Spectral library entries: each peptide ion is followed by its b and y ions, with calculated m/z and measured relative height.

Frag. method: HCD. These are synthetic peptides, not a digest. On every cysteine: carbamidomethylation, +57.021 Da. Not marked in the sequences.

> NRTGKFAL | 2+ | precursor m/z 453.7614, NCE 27
[132.102,93] (y1)
[203.139,283] (y2)
[271.151,55] (b2)
[279.161,20] (b5++)
[350.207,51] (y3)
[352.696,311] (b6++)
[372.199,18] (b3)
[388.214,1000] (b7++)
[396.740,8] (y7++)
[429.220,41] (b4)
[478.302,9] (y4)
[535.324,13] (y5)
[557.315,492] (b5)
[636.372,34] (y6)
[704.384,316] (b6)
[775.421,74] (b7)

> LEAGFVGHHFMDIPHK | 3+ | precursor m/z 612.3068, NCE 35
[147.113,224] (y1)
[243.134,901] (b2)
[284.172,376] (y2)
[314.171,77] (b3)
[371.193,29] (b4)
[381.224,1000] (y3)
[494.309,333] (y4)
[512.755,124] (y8++)
[518.261,32] (b5)
[548.272,21] (b10++)
[581.285,112] (y9++)
[609.336,59] (y5)
[609.795,141] (y10++)
[659.330,161] (y11++)
[671.306,50] (b12++)
[732.864,111] (y12++)
[740.376,110] (y6)
[761.375,165] (y13++)
[796.893,499] (y14++)
[861.414,117] (y15++)
[887.444,152] (y7)
[1024.503,172] (y8)
[1161.562,25] (y9)
[1218.584,66] (y10)
[1341.604,73] (b12)

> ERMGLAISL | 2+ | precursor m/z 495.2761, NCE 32
[132.102,335] (y1)
[219.134,749] (y2)
[286.151,16] (b2)
[294.152,4] (b5++)
[329.671,22] (b6++)
[332.218,12] (y3)
[417.191,6] (b3)
[429.729,36] (b8++)
[474.213,17] (b4)
[587.297,141] (b5)
[658.334,1000] (b6)
[771.418,613] (b7)
[858.450,169] (b8)

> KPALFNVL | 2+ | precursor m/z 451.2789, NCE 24
[132.102,484] (y1)
[226.155,20] (b2)
[231.170,108] (y2)
[279.176,13] (b5++)
[297.192,18] (b3)
[336.197,220] (b6++)
[345.213,11] (y3)
[385.732,101] (b7++)
[410.276,118] (b4)
[492.282,18] (y4)
[557.345,114] (b5)
[671.388,1000] (b6)
[770.456,946] (b7)
[773.456,3] (y7)